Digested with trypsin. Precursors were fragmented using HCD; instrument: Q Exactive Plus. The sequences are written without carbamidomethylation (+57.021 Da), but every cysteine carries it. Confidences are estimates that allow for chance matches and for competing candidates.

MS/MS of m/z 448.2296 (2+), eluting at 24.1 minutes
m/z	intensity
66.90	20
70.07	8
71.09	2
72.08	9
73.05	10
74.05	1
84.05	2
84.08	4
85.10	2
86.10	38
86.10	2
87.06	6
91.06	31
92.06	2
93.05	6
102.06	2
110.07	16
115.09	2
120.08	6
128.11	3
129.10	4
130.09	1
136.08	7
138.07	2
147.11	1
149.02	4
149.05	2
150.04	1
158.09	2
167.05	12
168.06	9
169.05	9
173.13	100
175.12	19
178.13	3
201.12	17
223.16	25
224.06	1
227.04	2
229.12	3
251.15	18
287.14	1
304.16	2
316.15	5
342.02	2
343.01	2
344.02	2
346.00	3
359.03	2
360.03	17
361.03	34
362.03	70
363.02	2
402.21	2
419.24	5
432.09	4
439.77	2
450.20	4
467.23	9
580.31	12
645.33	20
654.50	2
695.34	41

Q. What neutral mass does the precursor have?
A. Applying (m/z − 1.00728) × 2 yields 894.445 Da.

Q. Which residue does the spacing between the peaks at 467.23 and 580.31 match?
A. Observed 113.08, residue mass 113.08, matched to leucine or isoleucine (L/I).

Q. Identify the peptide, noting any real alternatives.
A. SIDIYER
Certainty: firm, 99%
Close rivals: nothing close

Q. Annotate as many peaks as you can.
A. 84.05 is immonium E-H2O | 86.10 is immonium L/I | 102.06 is immonium E | 136.08 is immonium Y | 158.09 is y1-NH3 | 173.13 is a2 | 175.12 is y1 | 201.12 is b2 | 287.14 is y2-NH3 | 304.16 is y2 | 316.15 is b3 | 450.20 is y3-NH3 | 467.23 is y3 | 580.31 is y4 | 695.34 is y5

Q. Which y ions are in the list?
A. y1, y2, y3, y4 and y5.

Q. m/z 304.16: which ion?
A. m/z 304.16, ion y2, the last 2 residues (ER), charge 1+.

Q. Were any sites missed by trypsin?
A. No missed cleavages.